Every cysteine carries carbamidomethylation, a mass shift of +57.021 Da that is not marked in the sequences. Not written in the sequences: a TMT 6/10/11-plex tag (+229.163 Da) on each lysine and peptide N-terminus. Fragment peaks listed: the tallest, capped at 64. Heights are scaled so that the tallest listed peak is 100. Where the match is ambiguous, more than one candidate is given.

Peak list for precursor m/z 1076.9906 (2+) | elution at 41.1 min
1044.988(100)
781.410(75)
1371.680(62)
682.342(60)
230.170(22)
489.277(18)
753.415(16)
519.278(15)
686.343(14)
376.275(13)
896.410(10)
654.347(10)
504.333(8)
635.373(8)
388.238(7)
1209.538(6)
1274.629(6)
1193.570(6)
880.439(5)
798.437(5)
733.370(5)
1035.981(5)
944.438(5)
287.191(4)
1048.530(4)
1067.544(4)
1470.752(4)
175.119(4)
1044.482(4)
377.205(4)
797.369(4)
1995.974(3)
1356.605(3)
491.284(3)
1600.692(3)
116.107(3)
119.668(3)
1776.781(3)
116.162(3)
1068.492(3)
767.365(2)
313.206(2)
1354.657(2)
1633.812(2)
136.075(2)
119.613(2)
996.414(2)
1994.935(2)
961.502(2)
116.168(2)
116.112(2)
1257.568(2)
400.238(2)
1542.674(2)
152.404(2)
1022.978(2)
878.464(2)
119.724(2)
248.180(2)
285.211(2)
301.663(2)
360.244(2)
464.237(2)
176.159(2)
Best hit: M(ox)SFGEFPTDEYDLNSR, fairly high
Modifications: oxidation on M1 | Chemical formula: C91[13C]4H138N21[15N]O33S | Theoretical neutral mass: 2151.9622 Da | Error: +2.1 ppm | Explained intensity: 36% | Cleavages seen: 9 of 15 | From protein: Periplasmic [NiFe] hydrogenase large subunit (DQK91_07035, A0A6P1ZIP9) | Position in protein: 284-299 | Species: Oceanidesulfovibrio marinus | Specificity: one end was not made by the enzyme | Order not shown by the fragments: G4-E5, P7-D9, Y11-D12, L13-S15
Fragment ions: {"136.075": "immonium Y", "175.119": "y1", "230.170": "cleaved tag", "377.205": "b1", "400.238": "b2-CH4SO", "464.237": "b2", "489.277": "y4", "733.370": "b5-CH4SO", "767.365": "y6", "797.369": "b5", "880.439": "b6-CH4SO", "896.410": "y7", "944.438": "b6", "1044.988": "precursor-CH4SO++", "1193.570": "b9-CH4SO", "1209.538": "y10", "1257.568": "b9", "1356.605": "y11", "1542.674": "y13", "1600.692": "b12-CH4SO", "1776.781": "y15"}

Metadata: The origin of the sample is Oceanidesulfovibrio marinus. Sample conditions: run type: fraction series; strain: CS1; material: cells. Protein cleavage by trypsin. Tandem mass spectra were obtained on Q Exactive Plus by means of HCD fragmentation.